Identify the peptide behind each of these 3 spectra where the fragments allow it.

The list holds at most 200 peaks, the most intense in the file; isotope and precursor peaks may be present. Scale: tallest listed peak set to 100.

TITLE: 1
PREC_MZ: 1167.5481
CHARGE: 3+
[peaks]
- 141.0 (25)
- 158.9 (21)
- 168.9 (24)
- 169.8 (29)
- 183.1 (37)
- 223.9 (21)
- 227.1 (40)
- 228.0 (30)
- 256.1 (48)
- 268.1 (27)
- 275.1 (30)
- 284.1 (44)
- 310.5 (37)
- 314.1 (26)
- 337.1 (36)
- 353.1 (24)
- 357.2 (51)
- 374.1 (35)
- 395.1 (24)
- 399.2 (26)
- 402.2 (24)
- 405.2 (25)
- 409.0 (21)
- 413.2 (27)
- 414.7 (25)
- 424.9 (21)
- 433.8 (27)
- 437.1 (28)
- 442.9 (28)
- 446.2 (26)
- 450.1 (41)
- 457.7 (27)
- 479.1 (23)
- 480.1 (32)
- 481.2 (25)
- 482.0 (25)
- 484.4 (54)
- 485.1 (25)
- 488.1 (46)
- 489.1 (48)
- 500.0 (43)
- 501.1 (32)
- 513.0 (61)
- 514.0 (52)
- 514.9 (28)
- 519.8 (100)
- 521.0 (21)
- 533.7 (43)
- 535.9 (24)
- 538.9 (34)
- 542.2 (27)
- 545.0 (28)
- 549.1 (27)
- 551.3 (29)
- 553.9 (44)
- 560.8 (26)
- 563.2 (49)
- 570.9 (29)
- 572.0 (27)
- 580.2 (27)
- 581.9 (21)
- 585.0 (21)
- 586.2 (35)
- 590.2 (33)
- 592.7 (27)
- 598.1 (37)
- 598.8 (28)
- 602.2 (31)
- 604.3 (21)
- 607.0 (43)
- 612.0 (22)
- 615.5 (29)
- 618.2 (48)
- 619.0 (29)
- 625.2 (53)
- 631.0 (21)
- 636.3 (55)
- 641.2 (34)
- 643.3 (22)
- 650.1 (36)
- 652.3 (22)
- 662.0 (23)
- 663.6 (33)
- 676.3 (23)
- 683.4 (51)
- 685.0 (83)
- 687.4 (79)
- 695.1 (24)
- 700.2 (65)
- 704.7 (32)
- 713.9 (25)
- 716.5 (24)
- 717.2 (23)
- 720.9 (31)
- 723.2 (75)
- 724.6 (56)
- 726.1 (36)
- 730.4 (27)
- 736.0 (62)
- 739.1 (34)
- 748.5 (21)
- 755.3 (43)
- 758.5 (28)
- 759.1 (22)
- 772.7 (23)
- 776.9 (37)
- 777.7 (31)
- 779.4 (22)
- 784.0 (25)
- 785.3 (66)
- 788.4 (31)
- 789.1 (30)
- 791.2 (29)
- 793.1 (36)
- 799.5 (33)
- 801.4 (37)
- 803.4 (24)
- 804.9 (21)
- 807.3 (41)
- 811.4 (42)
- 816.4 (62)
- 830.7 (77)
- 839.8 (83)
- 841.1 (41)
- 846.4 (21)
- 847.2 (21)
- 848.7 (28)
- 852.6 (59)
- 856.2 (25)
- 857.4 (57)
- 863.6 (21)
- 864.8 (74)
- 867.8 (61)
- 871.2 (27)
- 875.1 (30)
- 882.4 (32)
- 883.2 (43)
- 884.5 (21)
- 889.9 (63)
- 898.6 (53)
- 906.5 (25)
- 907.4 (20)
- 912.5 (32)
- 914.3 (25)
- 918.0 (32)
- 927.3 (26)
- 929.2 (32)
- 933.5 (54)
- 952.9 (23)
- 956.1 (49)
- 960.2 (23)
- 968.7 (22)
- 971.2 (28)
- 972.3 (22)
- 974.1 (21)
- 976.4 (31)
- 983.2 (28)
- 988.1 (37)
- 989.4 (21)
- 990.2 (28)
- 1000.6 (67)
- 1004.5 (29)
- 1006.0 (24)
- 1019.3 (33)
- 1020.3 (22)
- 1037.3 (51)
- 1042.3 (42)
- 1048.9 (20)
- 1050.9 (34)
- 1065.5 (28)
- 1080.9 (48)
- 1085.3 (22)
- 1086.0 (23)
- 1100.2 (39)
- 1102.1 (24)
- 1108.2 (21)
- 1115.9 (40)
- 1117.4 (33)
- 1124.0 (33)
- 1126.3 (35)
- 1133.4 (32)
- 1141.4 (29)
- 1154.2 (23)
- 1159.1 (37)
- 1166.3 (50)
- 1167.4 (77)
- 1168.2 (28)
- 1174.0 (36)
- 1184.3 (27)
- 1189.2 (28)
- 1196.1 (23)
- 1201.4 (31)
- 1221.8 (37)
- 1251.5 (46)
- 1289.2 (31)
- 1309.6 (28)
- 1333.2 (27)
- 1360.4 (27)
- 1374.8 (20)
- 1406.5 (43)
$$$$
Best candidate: not identified

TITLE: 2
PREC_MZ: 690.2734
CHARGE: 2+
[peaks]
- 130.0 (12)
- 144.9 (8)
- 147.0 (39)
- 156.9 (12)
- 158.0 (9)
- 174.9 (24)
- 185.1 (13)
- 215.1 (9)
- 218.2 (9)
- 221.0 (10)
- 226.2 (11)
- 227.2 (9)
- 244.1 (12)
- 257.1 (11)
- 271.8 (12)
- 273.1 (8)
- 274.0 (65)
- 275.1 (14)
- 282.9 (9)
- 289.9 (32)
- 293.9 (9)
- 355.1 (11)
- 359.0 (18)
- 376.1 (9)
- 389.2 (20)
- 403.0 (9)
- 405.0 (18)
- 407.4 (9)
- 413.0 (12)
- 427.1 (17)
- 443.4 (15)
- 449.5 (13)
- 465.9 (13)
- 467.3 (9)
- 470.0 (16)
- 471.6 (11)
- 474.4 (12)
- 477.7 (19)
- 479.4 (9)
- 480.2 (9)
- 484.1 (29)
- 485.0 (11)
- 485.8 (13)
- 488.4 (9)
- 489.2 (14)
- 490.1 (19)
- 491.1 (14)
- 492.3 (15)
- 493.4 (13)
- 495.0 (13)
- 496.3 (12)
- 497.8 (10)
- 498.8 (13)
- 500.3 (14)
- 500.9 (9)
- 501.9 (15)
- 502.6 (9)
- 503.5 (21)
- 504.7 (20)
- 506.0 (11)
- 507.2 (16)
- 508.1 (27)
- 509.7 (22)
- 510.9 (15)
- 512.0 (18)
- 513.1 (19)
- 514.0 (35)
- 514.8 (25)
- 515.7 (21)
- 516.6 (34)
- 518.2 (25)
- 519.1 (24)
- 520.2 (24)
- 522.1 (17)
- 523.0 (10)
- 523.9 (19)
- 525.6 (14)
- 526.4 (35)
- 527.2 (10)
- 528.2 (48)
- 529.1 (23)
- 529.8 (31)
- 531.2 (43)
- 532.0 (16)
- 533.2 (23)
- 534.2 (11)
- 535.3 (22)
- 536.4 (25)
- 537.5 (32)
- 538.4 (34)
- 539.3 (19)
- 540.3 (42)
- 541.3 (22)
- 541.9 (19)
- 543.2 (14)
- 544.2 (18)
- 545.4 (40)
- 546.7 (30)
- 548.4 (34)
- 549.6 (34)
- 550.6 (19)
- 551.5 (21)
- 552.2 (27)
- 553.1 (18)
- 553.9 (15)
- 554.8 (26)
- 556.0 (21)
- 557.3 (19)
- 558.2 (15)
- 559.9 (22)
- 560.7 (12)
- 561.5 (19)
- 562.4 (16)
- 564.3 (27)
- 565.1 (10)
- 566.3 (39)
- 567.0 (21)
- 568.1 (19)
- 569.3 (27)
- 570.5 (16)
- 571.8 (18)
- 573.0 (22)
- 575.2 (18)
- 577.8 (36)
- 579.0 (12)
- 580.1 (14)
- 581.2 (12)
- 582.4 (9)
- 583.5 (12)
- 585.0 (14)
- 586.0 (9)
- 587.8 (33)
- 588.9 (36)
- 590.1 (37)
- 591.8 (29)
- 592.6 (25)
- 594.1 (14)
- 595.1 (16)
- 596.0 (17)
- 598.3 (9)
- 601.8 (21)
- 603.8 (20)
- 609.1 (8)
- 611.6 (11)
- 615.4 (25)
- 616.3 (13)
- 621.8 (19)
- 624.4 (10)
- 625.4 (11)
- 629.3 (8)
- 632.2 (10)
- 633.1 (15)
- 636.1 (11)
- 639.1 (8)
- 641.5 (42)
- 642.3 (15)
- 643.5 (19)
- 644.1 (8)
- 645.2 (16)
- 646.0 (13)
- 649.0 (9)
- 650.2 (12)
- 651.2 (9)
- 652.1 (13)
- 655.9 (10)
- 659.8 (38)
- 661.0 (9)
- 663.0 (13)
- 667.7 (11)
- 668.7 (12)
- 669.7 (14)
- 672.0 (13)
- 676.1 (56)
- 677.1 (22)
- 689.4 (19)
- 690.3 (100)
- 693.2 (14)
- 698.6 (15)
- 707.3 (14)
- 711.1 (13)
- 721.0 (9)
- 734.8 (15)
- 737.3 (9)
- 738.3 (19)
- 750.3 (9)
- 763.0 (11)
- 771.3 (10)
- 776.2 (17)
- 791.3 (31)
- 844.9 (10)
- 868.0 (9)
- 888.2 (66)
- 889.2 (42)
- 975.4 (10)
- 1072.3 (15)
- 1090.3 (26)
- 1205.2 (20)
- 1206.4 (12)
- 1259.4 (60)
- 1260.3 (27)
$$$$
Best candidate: unidentified

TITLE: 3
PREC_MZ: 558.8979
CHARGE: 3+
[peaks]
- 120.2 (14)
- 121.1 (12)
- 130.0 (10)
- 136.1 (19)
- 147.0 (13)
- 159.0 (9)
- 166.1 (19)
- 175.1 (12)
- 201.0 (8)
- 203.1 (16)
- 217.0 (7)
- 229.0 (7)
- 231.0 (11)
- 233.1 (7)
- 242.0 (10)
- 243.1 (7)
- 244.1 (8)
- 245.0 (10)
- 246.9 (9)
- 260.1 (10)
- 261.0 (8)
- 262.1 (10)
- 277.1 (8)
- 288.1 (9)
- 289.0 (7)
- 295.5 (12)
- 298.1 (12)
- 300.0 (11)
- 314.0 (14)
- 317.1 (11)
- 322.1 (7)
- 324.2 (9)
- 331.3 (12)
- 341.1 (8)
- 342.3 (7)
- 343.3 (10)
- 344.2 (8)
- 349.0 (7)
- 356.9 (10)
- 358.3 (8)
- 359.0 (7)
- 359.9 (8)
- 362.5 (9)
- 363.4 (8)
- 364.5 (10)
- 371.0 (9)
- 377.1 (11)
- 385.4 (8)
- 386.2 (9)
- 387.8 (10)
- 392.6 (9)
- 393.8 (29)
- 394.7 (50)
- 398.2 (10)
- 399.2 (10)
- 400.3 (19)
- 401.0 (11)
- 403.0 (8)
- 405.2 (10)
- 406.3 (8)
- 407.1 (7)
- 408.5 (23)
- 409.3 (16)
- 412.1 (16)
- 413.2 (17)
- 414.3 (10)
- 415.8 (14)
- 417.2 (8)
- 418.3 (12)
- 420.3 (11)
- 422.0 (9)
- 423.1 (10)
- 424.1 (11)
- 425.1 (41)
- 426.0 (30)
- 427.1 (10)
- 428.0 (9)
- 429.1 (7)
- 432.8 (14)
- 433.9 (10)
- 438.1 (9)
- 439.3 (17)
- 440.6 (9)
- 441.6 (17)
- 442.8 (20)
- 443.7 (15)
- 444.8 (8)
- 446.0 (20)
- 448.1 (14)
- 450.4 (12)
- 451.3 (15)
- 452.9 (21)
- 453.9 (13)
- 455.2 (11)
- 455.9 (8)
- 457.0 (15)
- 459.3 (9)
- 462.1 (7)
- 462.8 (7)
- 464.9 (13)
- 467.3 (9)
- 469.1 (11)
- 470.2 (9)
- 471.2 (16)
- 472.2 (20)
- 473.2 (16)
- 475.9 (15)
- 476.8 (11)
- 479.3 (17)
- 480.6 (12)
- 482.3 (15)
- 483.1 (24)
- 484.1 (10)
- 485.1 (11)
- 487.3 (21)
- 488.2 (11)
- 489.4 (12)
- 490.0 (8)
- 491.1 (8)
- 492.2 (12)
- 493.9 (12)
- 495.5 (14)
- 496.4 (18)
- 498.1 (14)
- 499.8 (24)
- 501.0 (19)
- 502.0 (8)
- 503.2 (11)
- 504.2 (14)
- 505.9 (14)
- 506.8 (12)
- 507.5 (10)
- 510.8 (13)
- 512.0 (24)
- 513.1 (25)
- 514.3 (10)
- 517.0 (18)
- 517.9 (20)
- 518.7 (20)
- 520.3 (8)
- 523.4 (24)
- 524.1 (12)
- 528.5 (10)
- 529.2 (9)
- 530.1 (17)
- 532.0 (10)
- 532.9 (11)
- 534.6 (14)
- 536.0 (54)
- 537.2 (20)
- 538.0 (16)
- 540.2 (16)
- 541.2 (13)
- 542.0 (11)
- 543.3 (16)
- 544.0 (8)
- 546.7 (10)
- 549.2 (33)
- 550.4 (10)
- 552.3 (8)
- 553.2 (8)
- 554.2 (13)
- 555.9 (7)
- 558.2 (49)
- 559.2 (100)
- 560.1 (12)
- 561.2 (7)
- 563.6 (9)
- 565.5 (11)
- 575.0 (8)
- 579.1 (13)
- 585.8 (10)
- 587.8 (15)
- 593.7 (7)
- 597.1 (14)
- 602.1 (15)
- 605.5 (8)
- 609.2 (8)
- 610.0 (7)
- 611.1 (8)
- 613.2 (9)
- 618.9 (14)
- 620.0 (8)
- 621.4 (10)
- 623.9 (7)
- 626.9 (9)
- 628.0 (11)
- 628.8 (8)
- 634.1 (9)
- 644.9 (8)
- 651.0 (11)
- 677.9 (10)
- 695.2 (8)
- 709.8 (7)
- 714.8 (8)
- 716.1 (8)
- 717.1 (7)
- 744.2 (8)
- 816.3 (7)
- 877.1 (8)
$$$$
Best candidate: no reliable match

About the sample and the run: The biological source of the sample is Mus musculus. The instrument used was Orbitrap Fusion Lumos. The fragment scans are low resolution (about ±0.5 m/z).